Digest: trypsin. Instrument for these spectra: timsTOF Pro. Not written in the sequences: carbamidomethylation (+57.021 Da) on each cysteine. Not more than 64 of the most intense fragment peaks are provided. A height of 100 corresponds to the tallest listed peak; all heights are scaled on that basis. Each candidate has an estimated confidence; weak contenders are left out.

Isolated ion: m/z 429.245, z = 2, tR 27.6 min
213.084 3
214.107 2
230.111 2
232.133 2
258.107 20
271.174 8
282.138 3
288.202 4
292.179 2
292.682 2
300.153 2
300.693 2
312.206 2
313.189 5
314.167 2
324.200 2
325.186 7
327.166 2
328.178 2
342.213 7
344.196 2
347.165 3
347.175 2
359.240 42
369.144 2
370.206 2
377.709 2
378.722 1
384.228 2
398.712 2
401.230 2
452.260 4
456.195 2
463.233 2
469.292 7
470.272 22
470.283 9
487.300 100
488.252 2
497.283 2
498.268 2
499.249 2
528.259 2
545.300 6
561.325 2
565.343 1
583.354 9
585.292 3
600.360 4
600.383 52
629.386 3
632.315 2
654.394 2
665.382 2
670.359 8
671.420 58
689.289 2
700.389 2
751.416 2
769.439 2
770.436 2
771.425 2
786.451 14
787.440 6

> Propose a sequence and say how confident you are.
ADALQALR (high)

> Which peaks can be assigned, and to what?
487.300 (y_4); 671.420 (y_6); 600.383 (y_5); 359.240 (y_3); 470.272 (y_4-NH3); 258.107 (b_3); 786.451 (y_7); 583.354 (y_5-NH3); 271.174 (y_2-NH3); 342.213 (y_3-NH3); 313.189 (int(ALQ)); 288.202 (y_2); 654.394 (y_6-NH3); 300.153 (int(DAL)); 300.693 (y_5 2+); 230.111 (a_3); 292.179 (y_5-NH3 2+); 499.249 (b_5)

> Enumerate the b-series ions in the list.
b3 and b5.